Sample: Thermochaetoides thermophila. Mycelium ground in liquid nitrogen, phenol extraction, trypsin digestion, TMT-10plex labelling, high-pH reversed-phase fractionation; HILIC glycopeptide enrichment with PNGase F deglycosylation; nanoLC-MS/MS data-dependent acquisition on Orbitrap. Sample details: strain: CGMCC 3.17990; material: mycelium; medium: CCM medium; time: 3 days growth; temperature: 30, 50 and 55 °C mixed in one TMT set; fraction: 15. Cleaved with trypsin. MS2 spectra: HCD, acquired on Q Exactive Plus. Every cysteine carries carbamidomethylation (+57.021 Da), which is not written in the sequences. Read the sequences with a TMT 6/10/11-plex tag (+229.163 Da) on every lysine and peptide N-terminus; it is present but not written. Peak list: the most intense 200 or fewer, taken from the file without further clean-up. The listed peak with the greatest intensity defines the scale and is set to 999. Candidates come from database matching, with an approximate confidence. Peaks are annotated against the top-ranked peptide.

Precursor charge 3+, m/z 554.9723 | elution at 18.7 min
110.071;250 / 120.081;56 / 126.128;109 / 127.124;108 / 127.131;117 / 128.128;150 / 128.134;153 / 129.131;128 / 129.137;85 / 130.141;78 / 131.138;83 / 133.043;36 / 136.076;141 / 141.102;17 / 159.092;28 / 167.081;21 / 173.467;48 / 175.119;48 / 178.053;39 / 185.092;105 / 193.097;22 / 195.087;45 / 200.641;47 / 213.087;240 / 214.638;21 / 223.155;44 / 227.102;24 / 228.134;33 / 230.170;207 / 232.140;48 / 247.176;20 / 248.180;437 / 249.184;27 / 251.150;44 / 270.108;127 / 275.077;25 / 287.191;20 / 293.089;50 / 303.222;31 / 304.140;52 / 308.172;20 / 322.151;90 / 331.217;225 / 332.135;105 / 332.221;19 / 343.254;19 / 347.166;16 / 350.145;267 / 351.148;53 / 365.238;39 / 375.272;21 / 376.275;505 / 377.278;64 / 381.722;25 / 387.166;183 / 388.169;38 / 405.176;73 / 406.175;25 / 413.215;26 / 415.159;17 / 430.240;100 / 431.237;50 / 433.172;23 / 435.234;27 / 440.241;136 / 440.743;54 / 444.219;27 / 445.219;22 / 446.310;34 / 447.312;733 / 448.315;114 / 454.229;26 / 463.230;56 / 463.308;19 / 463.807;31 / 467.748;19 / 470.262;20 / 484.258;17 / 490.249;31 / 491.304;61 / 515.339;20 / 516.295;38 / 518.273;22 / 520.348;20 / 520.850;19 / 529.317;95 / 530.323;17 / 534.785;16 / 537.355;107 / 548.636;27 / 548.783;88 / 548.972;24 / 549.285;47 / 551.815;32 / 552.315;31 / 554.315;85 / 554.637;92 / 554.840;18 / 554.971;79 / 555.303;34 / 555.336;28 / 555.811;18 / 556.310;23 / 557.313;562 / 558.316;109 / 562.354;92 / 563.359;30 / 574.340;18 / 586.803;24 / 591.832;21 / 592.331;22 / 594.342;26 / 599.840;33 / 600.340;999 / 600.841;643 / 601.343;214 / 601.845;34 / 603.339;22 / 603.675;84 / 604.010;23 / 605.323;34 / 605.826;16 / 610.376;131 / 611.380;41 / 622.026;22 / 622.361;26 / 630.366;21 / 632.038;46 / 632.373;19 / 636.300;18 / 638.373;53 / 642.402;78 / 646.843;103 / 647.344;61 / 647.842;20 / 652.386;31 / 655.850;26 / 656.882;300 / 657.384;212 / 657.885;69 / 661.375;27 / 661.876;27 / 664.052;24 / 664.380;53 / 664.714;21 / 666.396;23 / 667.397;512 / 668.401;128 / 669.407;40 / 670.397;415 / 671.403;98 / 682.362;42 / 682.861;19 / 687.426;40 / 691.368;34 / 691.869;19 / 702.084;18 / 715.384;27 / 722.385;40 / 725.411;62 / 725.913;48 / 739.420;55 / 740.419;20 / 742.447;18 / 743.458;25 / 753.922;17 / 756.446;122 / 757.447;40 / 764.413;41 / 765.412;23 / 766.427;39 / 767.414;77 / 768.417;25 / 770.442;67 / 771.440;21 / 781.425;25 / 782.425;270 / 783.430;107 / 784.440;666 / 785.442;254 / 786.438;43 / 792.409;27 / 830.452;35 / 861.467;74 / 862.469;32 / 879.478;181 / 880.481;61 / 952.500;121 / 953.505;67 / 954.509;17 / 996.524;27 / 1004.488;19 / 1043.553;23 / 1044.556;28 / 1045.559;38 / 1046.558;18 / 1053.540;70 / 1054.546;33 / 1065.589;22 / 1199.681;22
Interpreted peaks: y2 447.312, b5 784.440, b3 557.313, y4 667.397, y1 376.275, b4 670.397, y5 782.425, b5 iso1 785.442, PD internal 213.087, b1 331.217, tag ion 230.170, y6 879.478, reporter ion 128.134, reporter ion 128.128, immonium Y 136.076, y6++ 440.241, y3 610.376, reporter ion 129.131, y4 iso1 668.401, PDG internal 270.108, a5 756.446, reporter ion 127.131, y2 iso1 448.315, b3 iso1 558.316, reporter ion 126.128, reporter ion 127.124, y5 iso1 783.430, PD-CO internal 185.092, b4 iso1 671.403, a3 529.317, reporter ion 129.137, reporter ion 131.138, prec+++ 554.971, a4 642.402, reporter ion 130.141, b5-NH3 767.414, y6-H2O 861.467, b8 1053.540, y1 iso1 377.278, y6 iso1 880.481, y6++ iso1 440.743, y6-H2O++ 431.237, b5 iso2 786.438, y5-H2O 764.413, y3 iso1 611.380, y4 iso2 669.407, a5 iso1 757.447, b5-H2O 766.427, prec+++ iso1 555.303, b8 iso1 1054.546, LN internal 228.134, y6-H2O iso1 862.469, a1 303.222, b4-H2O 652.386, b7 996.524, PELN internal 454.229, b5-NH3 iso1 768.417, PE internal 227.102, y5-H2O iso1 765.412, PDGY internal 433.172, b1 iso1 332.221, a3 iso1 530.323
Best match: TPELNPDGYAK
Confidence: 99%
Molecular formula: C69[13C]8H121N15[15N]2O23 | Calculated mass: 1661.9030 Da | Explained intensity: 51% | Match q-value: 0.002 | From protein: Probable dipeptidyl-aminopeptidase B (CTHT_0021920, G0S3Y9) | Location: 680-690 | Organism: Chaetomium thermophilum | Neutral mass: 1661.895 Da | Order taken from the database: P2-E3